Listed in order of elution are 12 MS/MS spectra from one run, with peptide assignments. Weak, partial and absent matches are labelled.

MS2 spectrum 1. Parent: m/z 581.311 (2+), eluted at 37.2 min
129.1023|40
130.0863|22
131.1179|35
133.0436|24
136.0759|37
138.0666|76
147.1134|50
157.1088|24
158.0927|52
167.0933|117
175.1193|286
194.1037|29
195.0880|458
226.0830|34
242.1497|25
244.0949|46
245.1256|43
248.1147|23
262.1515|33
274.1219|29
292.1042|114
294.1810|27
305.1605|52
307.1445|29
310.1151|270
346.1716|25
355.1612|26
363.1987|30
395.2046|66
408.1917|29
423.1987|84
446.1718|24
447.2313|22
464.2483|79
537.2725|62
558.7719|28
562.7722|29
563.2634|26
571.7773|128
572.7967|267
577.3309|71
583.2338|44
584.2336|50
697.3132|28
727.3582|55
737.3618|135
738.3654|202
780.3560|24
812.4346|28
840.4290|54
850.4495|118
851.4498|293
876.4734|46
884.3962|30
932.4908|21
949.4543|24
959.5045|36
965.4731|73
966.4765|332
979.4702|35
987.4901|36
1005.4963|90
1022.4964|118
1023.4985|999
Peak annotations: 175.1193 y1 +R, 876.4734 y7, 1005.4963 y8 +E, 727.3582 b6, 840.4290 b7 +L, 987.4901 b8 +F, 157.1088 y1-H2O, 158.0927 y1-NH3, 305.1605 y2-NH3, 812.4346 a7, 959.5045 a8, 572.7967 precursor-NH3^2
Candidate: REQQQGLFR
Chance of being right: 75%
Other possibilities: another sequence or form - 25%

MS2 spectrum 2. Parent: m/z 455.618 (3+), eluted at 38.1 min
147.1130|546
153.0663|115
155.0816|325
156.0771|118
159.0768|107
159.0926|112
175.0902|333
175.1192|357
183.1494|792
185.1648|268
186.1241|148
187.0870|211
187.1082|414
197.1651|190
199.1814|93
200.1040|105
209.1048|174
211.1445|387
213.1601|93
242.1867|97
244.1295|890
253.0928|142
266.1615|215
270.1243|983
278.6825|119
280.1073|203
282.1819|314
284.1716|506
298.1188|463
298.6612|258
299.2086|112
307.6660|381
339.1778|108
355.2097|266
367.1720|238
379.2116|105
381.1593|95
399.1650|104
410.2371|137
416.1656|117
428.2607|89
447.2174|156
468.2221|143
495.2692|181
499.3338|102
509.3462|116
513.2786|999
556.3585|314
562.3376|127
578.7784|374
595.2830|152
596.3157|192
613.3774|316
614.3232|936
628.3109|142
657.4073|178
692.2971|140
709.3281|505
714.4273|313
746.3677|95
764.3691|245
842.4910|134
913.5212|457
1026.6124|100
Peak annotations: nothing assigned
Candidate: unknown

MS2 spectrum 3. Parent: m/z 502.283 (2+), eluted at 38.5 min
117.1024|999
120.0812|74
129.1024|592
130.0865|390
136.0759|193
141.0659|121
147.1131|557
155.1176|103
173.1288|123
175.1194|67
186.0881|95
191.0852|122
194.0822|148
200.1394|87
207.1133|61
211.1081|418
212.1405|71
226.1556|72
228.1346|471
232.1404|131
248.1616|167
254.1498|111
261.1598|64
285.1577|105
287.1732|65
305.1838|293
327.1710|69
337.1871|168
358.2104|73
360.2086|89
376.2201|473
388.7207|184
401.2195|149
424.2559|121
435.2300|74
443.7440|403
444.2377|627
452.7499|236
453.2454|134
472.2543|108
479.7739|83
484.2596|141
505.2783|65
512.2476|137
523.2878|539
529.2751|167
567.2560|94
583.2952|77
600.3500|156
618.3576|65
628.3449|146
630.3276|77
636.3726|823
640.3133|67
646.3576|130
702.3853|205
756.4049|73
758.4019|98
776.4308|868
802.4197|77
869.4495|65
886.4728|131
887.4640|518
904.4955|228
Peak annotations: 147.1131 y1 +K, 248.1616 y2 +T, 305.1838 y3 +G, 376.2201 y4 +A, 360.2086 y7^2 +MLV, 776.4308 y8 +G, 388.7207 y8^2, 904.4955 y9 +Q, 452.7499 y9^2, 228.1346 b2 +VQ, 285.1577 b3 +G, 529.2751 b5 +ML, 628.3449 b6 +V, 756.4049 b8 +AG, 129.1024 y1-H2O, 130.0865 y1-NH3, 287.1732 y3-H2O, 358.2104 y4-H2O, 702.3853 y7-NH3, 886.4728 y9-H2O, 887.4640 y9-NH3, 443.7440 y9-H2O^2, 444.2377 y9-NH3^2, 211.1081 b2-NH3, 512.2476 b5-NH3, 200.1394 a2, 600.3500 a6, 186.0881 internal QG, 401.2195 internal GMLV
Candidate: VQGMLVAGTK
Chance of being right: 75%
Other possibilities: another sequence or form - 25%

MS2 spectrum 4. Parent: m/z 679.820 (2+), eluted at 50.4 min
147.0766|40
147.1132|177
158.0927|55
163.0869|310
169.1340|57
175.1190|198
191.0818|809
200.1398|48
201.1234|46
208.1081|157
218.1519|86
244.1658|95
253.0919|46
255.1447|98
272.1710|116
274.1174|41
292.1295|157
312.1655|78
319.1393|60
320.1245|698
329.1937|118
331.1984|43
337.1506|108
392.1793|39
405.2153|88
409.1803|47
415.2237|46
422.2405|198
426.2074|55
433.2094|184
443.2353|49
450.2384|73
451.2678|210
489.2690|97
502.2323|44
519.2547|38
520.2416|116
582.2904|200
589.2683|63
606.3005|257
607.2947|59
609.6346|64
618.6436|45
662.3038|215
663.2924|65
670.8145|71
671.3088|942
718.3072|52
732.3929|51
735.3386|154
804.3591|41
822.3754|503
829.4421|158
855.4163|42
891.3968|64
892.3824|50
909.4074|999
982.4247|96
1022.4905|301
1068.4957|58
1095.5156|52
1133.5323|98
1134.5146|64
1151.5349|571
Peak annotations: nothing assigned
Candidate: no reliable match

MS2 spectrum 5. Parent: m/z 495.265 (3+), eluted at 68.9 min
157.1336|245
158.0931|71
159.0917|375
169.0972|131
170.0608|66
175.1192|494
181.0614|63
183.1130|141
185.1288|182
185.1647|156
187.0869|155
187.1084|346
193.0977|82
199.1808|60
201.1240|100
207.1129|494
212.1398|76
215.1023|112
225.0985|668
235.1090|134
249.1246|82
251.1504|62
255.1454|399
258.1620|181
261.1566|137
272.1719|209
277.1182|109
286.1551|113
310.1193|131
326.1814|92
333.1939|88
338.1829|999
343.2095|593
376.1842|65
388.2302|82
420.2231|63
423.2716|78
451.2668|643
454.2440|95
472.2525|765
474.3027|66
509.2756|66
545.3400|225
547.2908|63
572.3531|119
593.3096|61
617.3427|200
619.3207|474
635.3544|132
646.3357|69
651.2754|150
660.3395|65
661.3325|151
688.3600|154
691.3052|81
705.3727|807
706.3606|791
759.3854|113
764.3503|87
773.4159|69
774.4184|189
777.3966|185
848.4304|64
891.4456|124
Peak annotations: 175.1192 y1 +R, 272.1719 y2 +P, 343.2095 y3 +A, 472.2525 y4 +E, 619.3207 y5 +F, 777.3966 y7 +AS, 848.4304 y8 +A, 225.0985 b2 +SH, 338.1829 b3 +I, 451.2668 b4 +I, 635.3544 b6 +PS, 158.0931 y1-NH3, 255.1454 y2-NH3, 326.1814 y3-NH3, 454.2440 y4-H2O, 759.3854 y7-H2O, 617.3427 b6-H2O, 423.2716 a4, 169.0972 internal AP, 207.1129 internal SF-CO, 235.1090 internal SF, 249.1246 internal FE-CO, 251.1504 internal HI, 277.1182 internal FE
Candidate: SHIIPSAASFEAPR via the M+1 peak
Chance of being right: 99%
PTMs: none | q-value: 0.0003 | Protein's organism: Bombyx mori

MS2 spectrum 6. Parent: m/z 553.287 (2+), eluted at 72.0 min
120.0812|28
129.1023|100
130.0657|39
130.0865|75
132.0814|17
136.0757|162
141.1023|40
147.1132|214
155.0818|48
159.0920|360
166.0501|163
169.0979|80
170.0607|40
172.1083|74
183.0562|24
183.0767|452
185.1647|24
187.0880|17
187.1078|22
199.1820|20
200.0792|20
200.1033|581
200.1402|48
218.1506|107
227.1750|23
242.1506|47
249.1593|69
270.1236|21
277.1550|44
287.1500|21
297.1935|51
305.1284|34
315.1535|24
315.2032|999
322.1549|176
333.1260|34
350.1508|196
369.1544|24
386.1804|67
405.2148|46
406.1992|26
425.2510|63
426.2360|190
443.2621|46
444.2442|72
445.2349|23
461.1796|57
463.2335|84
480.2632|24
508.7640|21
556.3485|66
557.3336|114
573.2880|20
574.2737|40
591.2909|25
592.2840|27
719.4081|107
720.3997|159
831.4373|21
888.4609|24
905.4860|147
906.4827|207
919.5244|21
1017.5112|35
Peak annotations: 147.1132 y1 +K, 218.1506 y2 +A, 315.2032 y3 +P, 444.2442 y4 +Q[Deamidated], 557.3336 y5 +L, 720.3997 y6 +Y, 906.4827 y7 +W, 200.1033 b2 +AQ, 386.1804 b3 +W, 129.1023 y1-H2O, 130.0865 y1-NH3, 200.1402 y2-H2O, 297.1935 y3-H2O, 426.2360 y4-H2O, 445.2349 y7-NH3^2, 1017.5112 y8-NH3, 183.0767 b2-NH3, 369.1544 b3-NH3, 172.1083 a2, 141.1023 internal PA-CO, 169.0979 internal PA, 249.1593 internal YL-CO, 277.1550 internal YL, 322.1549 internal WY-CO, 350.1508 internal WY, 406.1992 internal YLQ[Deamidated], 463.2335 internal WYL, 591.2909 internal QWYL, 136.0757 Imm-Y, 159.0920 Imm-W
Candidate: AQWYLQ[Deamidated]PAK
Chance of being right: 50%
Other possibilities: another sequence or form - 50%

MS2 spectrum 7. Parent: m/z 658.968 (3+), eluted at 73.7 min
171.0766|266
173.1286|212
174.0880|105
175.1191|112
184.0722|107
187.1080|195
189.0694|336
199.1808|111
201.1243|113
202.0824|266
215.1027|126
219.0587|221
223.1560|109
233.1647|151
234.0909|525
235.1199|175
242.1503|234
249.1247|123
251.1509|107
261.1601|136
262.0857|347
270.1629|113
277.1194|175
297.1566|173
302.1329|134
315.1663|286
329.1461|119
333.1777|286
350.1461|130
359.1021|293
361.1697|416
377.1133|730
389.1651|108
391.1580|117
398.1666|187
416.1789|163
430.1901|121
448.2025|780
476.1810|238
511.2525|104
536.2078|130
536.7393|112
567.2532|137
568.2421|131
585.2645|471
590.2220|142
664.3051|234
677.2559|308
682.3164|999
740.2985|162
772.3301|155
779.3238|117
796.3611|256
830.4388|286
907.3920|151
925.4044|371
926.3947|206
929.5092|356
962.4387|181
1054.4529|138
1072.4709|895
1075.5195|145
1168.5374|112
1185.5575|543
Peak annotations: 333.1777 y3 +GEK, 448.2025 y4 +S[Formyl], 585.2645 y5 +H, 682.3164 y6 +P, 796.3611 y7 +N, 925.4044 y8 +E, 1072.4709 y9 +F, 536.7393 y9^2, 1185.5575 y10 +I, 262.0857 b2 +C[Carbamidomethyl]T, 377.1133 b3 +D, 476.1810 b4 +V, 590.2220 b5 +N, 677.2559 b6 +S, 315.1663 y3-H2O, 430.1901 y4-H2O, 567.2532 y5-H2O, 568.2421 y5-NH3, 664.3051 y6-H2O, 907.3920 y8-H2O, 1054.4529 y9-H2O, 1168.5374 y10-NH3, 359.1021 b3-H2O, 772.3301 b7-H2O, 234.0909 a2, 173.1286 internal SI-CO, 174.0880 internal NS-CO, 184.0722 internal NS-H2O, 187.1080 internal DV-CO, 201.1243 internal SI, 202.0824 internal NS, 215.1027 internal DV, 233.1647 internal IF-CO, 235.1199 internal PH, 249.1247 internal FE-CO, 261.1601 internal IF, 277.1194 internal FE, 329.1461 internal DVN, 350.1461 internal PHS[Formyl], 416.1789 internal DVNS, 536.2078 internal PHS[Formyl]GE
Candidate: C[Carbamidomethyl]TDVNSIIFENPHS[Formyl]GEK
Chance of being right: 70%
Other possibilities: C[Carbamidomethyl]TDVNSIIFENPHSGEK[Formyl] - 15%
Positional isomers that this scan does not fully resolve.

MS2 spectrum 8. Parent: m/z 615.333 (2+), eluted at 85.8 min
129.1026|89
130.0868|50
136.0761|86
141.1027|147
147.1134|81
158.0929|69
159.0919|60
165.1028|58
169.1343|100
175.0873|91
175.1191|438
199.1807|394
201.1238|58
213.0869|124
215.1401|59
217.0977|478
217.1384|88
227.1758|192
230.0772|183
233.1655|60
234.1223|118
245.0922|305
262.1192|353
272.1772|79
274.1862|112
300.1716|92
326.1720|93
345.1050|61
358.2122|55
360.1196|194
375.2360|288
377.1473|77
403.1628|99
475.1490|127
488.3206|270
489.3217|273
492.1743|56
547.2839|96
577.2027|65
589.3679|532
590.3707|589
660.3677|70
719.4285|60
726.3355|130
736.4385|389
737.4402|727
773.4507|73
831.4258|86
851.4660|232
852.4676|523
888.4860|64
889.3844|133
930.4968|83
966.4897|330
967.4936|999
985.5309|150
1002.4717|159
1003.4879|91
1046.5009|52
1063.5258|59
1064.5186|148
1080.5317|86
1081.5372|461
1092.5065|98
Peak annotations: 175.1191 y1 +R, 547.2839 y5, 660.3677 y6 +I, 773.4507 y7 +I, 888.4860 y8 +D, 985.5309 y9 +P, 158.0929 y1-NH3, 217.1384 a2
Candidate: IMPDIIATAER
Chance of being right: 90%
PTMs: none

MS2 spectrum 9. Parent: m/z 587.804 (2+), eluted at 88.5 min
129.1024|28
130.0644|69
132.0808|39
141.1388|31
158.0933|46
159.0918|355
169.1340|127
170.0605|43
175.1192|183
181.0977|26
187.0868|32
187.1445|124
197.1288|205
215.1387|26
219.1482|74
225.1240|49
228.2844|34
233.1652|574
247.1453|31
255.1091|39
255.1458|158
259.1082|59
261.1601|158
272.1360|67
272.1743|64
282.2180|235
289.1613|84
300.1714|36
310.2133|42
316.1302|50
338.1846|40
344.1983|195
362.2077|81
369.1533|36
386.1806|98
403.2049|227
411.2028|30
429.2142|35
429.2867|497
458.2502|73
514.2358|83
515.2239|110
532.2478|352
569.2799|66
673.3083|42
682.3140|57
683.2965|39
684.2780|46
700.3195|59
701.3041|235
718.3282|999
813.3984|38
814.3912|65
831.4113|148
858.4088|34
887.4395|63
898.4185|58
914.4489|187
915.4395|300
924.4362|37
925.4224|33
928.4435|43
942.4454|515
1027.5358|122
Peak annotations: 175.1192 y1 +R, 289.1613 y2 +N, 403.2049 y3 +N, 532.2478 y4 +E, 718.3282 y5 +W, 831.4113 y6 +L, 914.4489 y7 +T[Dehydrated], 1027.5358 y8 +I, 261.1601 b2 +FI, 344.1983 b3 +T[Dehydrated], 158.0933 y1-NH3, 272.1360 y2-NH3, 386.1806 y3-NH3, 514.2358 y4-H2O, 515.2239 y4-NH3, 700.3195 y5-H2O, 701.3041 y5-NH3, 813.3984 y6-H2O, 814.3912 y6-NH3, 233.1652 a2, 169.1340 internal IT[Dehydrated]-CO, 197.1288 internal IT[Dehydrated], 272.1743 internal LW-CO, 300.1714 internal LW, 310.2133 internal IT[Dehydrated]L, 316.1302 internal WE, 411.2028 internal LWE-H2O, 429.2142 internal LWE, 159.0918 Imm-W
Candidate: FIT[Dehydrated]LWENNR
Chance of being right: 90%
PTMs: dehydration on T3 | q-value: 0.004

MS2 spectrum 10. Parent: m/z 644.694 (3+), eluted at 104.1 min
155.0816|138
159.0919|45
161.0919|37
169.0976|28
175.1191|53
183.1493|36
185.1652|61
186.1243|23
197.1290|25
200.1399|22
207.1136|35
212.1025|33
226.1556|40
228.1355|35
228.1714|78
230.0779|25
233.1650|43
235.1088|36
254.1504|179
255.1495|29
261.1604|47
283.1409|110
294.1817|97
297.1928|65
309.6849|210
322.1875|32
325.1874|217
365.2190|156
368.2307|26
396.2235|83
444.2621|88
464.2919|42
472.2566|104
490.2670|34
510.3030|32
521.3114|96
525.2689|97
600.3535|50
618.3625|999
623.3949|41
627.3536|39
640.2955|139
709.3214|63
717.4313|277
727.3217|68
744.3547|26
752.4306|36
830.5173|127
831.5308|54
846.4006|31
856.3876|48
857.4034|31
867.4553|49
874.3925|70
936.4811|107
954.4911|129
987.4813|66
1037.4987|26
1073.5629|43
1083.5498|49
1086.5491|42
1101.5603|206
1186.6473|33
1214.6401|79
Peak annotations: 294.1817 y2 +FK, 365.2190 y3 +A, 464.2919 y4 +V, 521.3114 y5 +G, 261.1604 y5^2, 618.3625 y6 +P, 309.6849 y6^2, 717.4313 y7 +V, 830.5173 y8 +L, 228.1714 b2 +KV, 510.3030 b6, 623.3949 b7 +L, 752.4306 b8 +E, 867.4553 b9 +D, 954.4911 b10 +S, 1101.5603 b11 +F, 1214.6401 b12 +L, 936.4811 b10-H2O, 1083.5498 b11-H2O, 1073.5629 a11, 1186.6473 a12, 155.0816 internal PG, 197.1290 internal VP, 207.1136 internal SF-CO, 212.1025 internal PGG, 228.1355 internal GVA, 235.1088 internal SF, 254.1504 internal VPG, 283.1409 internal PGGA, 325.1874 internal PGVA, 396.2235 internal PGGAL, 472.2566 internal PGVAF, 525.2689 internal PGGALE
Candidate: KVPGGALEDSFLVPGVAFK via the M+1 peak
Chance of being right: 99%
PTMs: none | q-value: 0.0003 | Protein's organism: Bombyx mori

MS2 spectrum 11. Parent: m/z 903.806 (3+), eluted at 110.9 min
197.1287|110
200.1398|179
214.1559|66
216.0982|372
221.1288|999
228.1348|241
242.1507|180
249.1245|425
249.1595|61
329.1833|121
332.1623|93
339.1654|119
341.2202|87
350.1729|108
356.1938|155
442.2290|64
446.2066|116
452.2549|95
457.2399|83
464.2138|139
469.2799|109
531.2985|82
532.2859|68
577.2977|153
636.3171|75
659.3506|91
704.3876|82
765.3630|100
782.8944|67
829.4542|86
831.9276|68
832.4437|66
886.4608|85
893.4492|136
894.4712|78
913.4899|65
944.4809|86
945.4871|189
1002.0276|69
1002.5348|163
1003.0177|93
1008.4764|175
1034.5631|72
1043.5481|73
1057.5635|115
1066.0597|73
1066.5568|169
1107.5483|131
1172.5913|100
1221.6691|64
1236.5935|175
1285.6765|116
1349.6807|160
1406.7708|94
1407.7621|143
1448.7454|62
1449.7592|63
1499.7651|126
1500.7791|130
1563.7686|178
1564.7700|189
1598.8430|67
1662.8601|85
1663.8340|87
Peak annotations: 636.3171 y5, 765.3630 y6 +E, 893.4492 y7 +K, 1008.4764 y8 +D, 1107.5483 y9 +V, 1236.5935 y10 +E, 1349.6807 y11 +L, 1448.7454 y12 +V, 1563.7686 y13 +D, 1662.8601 y14 +V, 831.9276 y14^2, 945.4871 y16^2 +NL, 1002.0276 y17^2 +I, 1066.0597 y18^2 +Q, 249.1245 b2 +TF, 350.1729 b3 +T, 464.2138 b4 +N, 577.2977 b5 +I, 829.4542 y7-CH4SO, 944.4809 y8-CH4SO, 1043.5481 y9-CH4SO, 1172.5913 y10-CH4SO, 1285.6765 y11-CH4SO, 1499.7651 y13-CH4SO, 1598.8430 y14-CH4SO, 913.4899 y16-CH4SO^2, 1057.5635 y18-NH3^2, 332.1623 b3-H2O, 446.2066 b4-H2O, 221.1288 a2, 200.1398 internal NI-CO, 214.1559 internal IQ-CO, 216.0982 internal TN, 228.1348 internal NI, 242.1507 internal IQ, 329.1833 internal TNI, 341.2202 internal INL, 356.1938 internal NIQ, 442.2290 internal NLVD, 457.2399 internal TNIQ, 469.2799 internal NIQI, 1002.5348 y17^2+i, 1066.5568 y18^2+i, 1449.7592 y12+i, 1500.7791 y13-CH4SO+i, 1564.7700 y13+i
Candidate: TFTNIQINLVDVLEVDKENM[Oxidation]TVR via the M+2 peak
Chance of being right: 99%
PTMs: oxidation on M20 | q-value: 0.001 | Protein's organism: Bombyx mori

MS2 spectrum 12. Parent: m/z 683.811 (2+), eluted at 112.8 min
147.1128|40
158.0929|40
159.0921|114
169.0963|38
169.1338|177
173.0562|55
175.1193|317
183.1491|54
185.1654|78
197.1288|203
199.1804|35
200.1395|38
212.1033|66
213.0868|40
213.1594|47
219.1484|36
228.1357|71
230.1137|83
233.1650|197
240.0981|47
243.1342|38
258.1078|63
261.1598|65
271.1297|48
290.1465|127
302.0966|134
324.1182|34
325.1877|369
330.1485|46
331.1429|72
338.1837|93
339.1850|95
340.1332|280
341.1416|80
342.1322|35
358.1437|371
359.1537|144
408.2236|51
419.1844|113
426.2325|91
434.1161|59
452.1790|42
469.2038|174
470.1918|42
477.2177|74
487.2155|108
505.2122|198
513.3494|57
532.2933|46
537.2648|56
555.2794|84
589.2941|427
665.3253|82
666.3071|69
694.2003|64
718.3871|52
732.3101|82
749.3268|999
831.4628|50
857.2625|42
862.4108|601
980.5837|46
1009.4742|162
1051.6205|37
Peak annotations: 175.1193 y1 +R, 290.1465 y2 +D, 419.1844 y3 +E, 589.2941 y5 +GI, 749.3268 y6 +C[Carbamidomethyl], 862.4108 y7 +I, 1009.4742 y8 +F, 358.1437 b3 +C[Pyro-carbamidomethyl]TL, 505.2122 b4 +F, 158.0929 y1-NH3, 340.1332 b3-H2O, 330.1485 a3, 477.2177 a4, 233.1650 internal LF-CO, 243.1342 internal IE, 261.1598 internal LF, 331.1429 internal IC[Carbamidomethyl]G
Candidate: C[Pyro-carbamidomethyl]TLFIC[Carbamidomethyl]GIEDR
Chance of being right: 70%
Other possibilities: another sequence or form - 30%

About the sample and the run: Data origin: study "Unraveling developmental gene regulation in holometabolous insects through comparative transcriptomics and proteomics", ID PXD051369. Material from Bombyx mori was analysed. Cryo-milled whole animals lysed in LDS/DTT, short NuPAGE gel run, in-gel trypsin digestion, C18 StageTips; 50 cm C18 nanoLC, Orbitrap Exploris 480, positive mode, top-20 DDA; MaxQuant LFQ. Sample details: material: whole animal; time: egg, freshly laid (white); stage: egg. The proteins underwent trypsin digestion. Mass spectrometer Orbitrap Exploris 480, fragmentation HCD.